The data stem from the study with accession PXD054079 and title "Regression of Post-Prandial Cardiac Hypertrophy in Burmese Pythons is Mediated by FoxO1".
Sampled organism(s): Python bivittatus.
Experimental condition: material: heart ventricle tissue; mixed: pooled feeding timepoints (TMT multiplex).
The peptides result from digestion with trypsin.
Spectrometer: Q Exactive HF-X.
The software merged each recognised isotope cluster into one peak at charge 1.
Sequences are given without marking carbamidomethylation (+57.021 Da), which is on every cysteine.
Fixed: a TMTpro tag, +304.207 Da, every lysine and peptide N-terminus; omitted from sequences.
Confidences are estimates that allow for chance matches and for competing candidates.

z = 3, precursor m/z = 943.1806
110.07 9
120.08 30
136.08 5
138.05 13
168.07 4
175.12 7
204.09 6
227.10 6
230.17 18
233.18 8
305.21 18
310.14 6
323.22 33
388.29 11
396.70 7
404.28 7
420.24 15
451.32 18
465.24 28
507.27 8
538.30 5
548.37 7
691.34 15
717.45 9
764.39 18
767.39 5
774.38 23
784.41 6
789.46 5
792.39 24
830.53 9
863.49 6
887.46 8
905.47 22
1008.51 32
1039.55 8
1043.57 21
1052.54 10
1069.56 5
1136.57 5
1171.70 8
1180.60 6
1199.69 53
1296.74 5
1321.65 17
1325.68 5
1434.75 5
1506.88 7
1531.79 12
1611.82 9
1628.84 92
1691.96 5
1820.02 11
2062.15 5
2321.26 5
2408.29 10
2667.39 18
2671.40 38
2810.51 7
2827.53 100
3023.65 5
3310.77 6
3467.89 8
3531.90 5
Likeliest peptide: DSPYKPPLGQQPFPELSYR, probability 0.99
Molecular formula: C119[13C]14H201N27[15N]4O36
Calculated mass: 2826.5202 Da
Intensity explained: 52%
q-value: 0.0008
Protein match: Myogenesis-regulating glycosidase (MYORG, A0A9F2R6D9)
Location: 227-245
Species: Python bivittatus
Observed mass: 2826.520 Da
Residues whose order the peaks leave open: P3-Y4, P7-L8, G9-Q10, P12-F13, P14-E15, L16-Y18
What each peak is: immonium F 120.08 | immonium Y 136.08 | y1 175.12 | intact tag 305.21 | b1 420.24 | b2 507.27 | y4 538.30 | y6 764.39 | b4 767.39 | y8 1008.51 | y9 1136.57 | a5 1171.70 | b5 1199.69 | b6 1296.74 | y11 1321.65 | b8 1506.88 | y13 1531.79 | y14-NH3 1611.82 | y14 1628.84 | b10 1691.96 | b11 1820.02 | y17 2321.26 | y18 2408.29 | precursor 2827.53